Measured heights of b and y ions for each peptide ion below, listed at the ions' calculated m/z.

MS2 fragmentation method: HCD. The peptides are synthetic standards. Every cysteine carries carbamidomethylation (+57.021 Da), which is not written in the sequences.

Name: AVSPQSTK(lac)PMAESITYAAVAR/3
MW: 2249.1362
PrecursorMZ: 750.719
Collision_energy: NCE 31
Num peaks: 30
171.113 5 b2
175.119 9 y1
246.156 2 y2
258.145 2 b3
345.224 1 y3
355.198 1 b4
416.262 3 y4
484.756 1 b9(2+)
487.299 6 y5
540.788 1 y10(2+)
550.276 1 b10(2+)
576.306 1 y11(2+)
650.362 6 y6
671.336 1 b7
690.353 2 y13(2+)
751.410 100 y7
840.935 1 y15(2+)
864.494 3 y8
871.452 4 b8
882.430 1 b16(2+)
951.526 4 y9
953.467 1 b18(2+)
968.505 1 b9
1040.523 1 y19(2+)
1080.568 3 y10
1099.545 1 b10
1151.605 1 y11
1170.582 1 b11
1282.646 1 y12
1379.699 1 y13

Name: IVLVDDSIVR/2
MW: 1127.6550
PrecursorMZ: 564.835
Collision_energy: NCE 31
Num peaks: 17
175.119 26 y1
213.160 100 b2
274.187 2 y2
326.244 14 b3
387.271 1 y3
402.217 1 y7(2+)
425.312 1 b4
474.303 15 y4
508.293 1 y9(2+)
540.339 3 b5
589.330 15 y5
704.357 62 y6
742.398 1 b7
803.426 90 y7
916.510 100 y8
954.551 1 b9
1015.578 10 y9

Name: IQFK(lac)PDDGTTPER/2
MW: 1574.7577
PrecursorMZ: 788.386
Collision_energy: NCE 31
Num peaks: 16
175.119 68 y1
242.150 72 b2
304.162 8 y2
389.218 15 b3
401.211 14 b6(2+)
401.214 14 y3
494.223 7 y9(2+)
502.262 8 y4
589.334 12 b4
594.281 21 y10(2+)
660.331 19 y6
701.330 1 b12(2+)
775.358 24 y7
987.438 100 y9
1187.554 6 y10
1334.622 11 y11

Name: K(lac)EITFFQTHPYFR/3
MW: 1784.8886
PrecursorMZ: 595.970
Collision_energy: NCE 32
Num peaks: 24
175.119 69 y1
243.129 14 y3(2+)
291.655 2 y4(2+)
322.187 11 y2
330.166 68 b2
360.185 7 y5(2+)
410.709 6 y6(2+)
419.721 4 b6(2+)
443.250 28 b3
474.738 4 y7(2+)
483.750 2 b7(2+)
485.251 20 y3
548.272 14 y8(2+)
582.303 100 y4
621.806 27 y9(2+)
672.330 19 y10(2+)
719.362 38 y5
728.872 41 y11(2+)
793.394 21 y12(2+)
820.410 23 y6
838.435 3 b6
948.469 26 y7
1095.537 21 y8
1242.605 8 y9

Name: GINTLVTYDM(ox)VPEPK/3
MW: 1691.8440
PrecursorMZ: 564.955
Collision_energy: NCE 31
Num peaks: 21
147.113 50 y1
171.113 35 b2
187.108 7 y3(2+)
235.634 20 y4(2+)
244.166 100 y2
285.156 17 b3
386.203 24 b4
470.261 96 y4
497.731 10 y8(2+)
569.329 16 y5
598.356 8 b6
654.331 10 y11(2+)
716.365 14 y6
818.419 20 y14(2+)
831.392 40 y7
862.467 1 b8
977.494 2 b9
994.455 11 y8
1095.503 11 y9
1194.571 11 y10
1307.655 1 y11

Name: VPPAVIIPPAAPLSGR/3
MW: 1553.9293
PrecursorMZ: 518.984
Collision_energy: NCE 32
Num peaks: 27
160.090 1 y3(2+)
175.119 34 y1
197.128 20 b2
232.140 1 y2
265.158 59 y5(2+)
294.181 10 b3
300.677 6 y6(2+)
319.172 12 y3
336.195 5 y7(2+)
365.218 100 b4
384.722 22 y8(2+)
432.257 14 y4
433.248 76 y9(2+)
464.287 23 b5
489.790 2 y10(2+)
529.309 84 y5
546.332 1 y11(2+)
577.371 42 b6
600.346 40 y6
671.383 42 y7
679.911 5 y14(2+)
690.455 81 b7
728.438 1 y15(2+)
768.436 72 y8
787.508 4 b8
865.489 34 y9
1026.635 6 b11

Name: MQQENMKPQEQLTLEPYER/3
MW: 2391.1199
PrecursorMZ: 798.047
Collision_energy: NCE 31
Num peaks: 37
175.119 22 y1
260.106 86 b2
282.642 10 y4(2+)
304.162 5 y2
388.165 19 b3
454.230 2 y7(2+)
467.225 2 y3
494.223 1 b8(2+)
517.208 7 b4
564.278 100 y4
631.250 5 b5
639.322 1 y10(2+)
686.803 2 b11(2+)
693.320 48 y5
751.878 27 y12(2+)
762.291 8 b6
793.869 5 b13(2+)
806.404 45 y6
815.925 15 y13(2+)
881.446 8 y14(2+)
890.386 5 b7
907.452 99 y7
914.932 3 b15(2+)
938.467 19 y15(2+)
987.439 1 b8
1002.988 20 y16(2+)
1020.536 34 y8
1067.018 25 y17(2+)
1115.497 2 b9
1148.595 14 y9
1244.540 2 b10
1277.637 9 y10
1372.598 3 b11
1405.696 8 y11
1502.749 57 y12
1630.844 4 y13
1875.927 1 y15

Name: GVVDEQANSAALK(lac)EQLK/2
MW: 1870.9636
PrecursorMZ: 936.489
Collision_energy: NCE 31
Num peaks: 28
147.113 68 y1
157.097 99 b2
256.166 41 b3
260.197 15 y2
371.193 38 b4
388.255 11 y3
500.235 74 b5
517.298 78 y4
628.294 7 b6
699.331 74 b7
717.414 100 y5
813.374 3 b8
830.498 70 y6
900.406 11 b9
901.535 56 y7
971.443 2 b10
972.572 40 y8
1042.480 8 b11
1059.604 80 y9
1155.564 4 b12
1173.647 89 y10
1244.684 91 y11
1372.743 15 y12
1484.723 6 b14
1501.786 9 y13
1612.781 3 b15
1616.813 37 y14
1715.881 9 y15

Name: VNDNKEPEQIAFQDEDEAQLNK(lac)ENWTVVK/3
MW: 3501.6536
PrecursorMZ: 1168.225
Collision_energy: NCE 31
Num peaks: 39
147.113 96 y1
173.128 23 y3(2+)
214.119 13 b2
246.181 100 y2
345.250 46 y3
399.193 5 b7(2+)
443.188 13 b4
446.297 99 y4
527.744 8 b9(2+)
571.283 16 b5
584.286 16 b10(2+)
632.377 18 y5
651.856 8 y10(2+)
700.326 44 b6
746.420 48 y6
751.404 9 y12(2+)
757.368 2 b13(2+)
797.379 11 b7
814.881 6 b14(2+)
875.462 18 y7
926.421 13 b8
995.474 46 y16(2+)
1001.437 19 b17(2+)
1036.956 2 b18(2+)
1054.480 31 b9
1059.503 14 y17(2+)
1075.578 28 y8
1100.985 14 b19(2+)
1167.564 91 b10
1189.621 95 y9
1238.601 20 b11
1302.705 34 y10
1402.175 8 y23(2+)
1430.764 57 y11
1466.696 10 y24(2+)
1501.801 24 y12
1513.728 7 b13
1530.743 16 y25(2+)
1757.798 7 b15

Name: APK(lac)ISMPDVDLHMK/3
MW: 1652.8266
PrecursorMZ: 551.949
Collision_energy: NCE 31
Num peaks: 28
147.113 62 y1
169.097 15 b2
208.110 1 y3(2+)
264.652 8 y4(2+)
278.153 29 y2
285.168 16 b5(2+)
350.689 3 b6(2+)
369.213 66 b3
371.699 17 y6(2+)
415.212 57 y3
429.213 14 y7(2+)
477.739 83 y8(2+)
482.297 38 b4
528.296 58 y4
569.329 76 b5
586.776 2 y10(2+)
620.318 1 b11(2+)
643.318 85 y11(2+)
643.323 85 y5
688.848 1 b12(2+)
700.370 52 b6
742.392 71 y6
791.902 1 y13(2+)
857.419 75 y7
912.450 14 b8
954.471 100 y8
1011.518 2 b9
1172.544 5 y10